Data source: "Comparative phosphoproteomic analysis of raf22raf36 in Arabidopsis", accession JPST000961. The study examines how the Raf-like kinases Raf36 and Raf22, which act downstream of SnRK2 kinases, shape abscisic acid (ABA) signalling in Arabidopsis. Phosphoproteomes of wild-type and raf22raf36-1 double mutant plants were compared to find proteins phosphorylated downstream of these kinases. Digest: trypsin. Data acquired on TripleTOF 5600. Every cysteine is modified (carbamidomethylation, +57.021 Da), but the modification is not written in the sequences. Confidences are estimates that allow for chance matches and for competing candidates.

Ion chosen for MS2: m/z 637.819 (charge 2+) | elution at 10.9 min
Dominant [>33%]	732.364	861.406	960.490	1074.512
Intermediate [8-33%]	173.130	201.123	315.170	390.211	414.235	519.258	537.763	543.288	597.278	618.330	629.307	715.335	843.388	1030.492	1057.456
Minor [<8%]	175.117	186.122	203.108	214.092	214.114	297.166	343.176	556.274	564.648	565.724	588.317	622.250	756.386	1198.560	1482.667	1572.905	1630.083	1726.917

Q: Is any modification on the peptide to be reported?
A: Modifications to report: none.

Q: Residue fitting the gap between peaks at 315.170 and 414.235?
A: A gap of 99.065 fits valine (V), residue mass 99.068.

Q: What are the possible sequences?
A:
* SINVENVETNR (almost certain)

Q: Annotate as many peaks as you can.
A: y7 861.406; y9 1074.512; y6 732.364; y8 960.490; a2 173.130; b3 315.170; y4 519.258; y7-18 843.388; b2 201.123; y9^2+ 537.763; y5 618.330; y3 390.211; b4 414.235; y6-17 715.335; b5 543.288; precursor-17^2+ 629.307; y1 175.117; b7 756.386

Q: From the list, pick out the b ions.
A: b2, b3, b4, b5 and b7.

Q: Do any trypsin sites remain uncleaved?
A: Zero missed sites.

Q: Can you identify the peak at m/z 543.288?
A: m/z 543.288 is identified as b5, representing the first 5 residues (SINVE), charge 1+.

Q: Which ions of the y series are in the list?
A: y1, y3, y4, y5, y6, y7, y8 and y9.